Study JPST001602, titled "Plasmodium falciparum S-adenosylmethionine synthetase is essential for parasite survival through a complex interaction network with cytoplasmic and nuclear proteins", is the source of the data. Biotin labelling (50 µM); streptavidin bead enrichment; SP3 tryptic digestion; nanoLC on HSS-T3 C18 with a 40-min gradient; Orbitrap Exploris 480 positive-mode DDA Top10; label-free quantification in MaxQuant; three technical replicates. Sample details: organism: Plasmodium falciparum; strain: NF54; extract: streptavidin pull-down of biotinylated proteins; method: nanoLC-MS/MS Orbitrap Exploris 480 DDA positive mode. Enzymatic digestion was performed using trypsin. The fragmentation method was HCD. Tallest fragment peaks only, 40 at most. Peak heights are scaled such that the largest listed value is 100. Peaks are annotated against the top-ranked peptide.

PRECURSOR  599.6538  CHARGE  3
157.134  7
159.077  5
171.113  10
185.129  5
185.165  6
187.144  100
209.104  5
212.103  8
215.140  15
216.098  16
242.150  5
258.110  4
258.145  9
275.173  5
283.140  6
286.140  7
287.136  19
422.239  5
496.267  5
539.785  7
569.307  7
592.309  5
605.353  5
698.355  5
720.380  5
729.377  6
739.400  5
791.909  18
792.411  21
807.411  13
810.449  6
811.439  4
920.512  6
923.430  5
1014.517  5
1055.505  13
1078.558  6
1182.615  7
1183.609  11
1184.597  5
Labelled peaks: 275.17 (y(2)); 422.24 (y(3)); 569.31 (y(4)); 698.36 (y(5)); 811.44 (y(6)); 1055.51 (y(8)); 1183.61 (y(9)); 592.31 (y(9)++); 791.91 (y(13)++); 215.14 (b(2)); 258.15 (y(2)-NH3); 739.40 (y(12)-H2O++); 187.14 (a(2)); 157.13 (AL-CO internal); 185.13 (AL internal); 216.10 (SQ internal); 287.14 (SQA internal); 792.41 (y(13)++ 13C)
Match: TISQALKDELEFFQK (almost certain, 99%)
Explained intensity: 66%
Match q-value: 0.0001
Precursor neutral mass: 1795.940 Da
Order not fixed by the main ion series: T1-I2, S3-L6, D8-E9, Q14-K15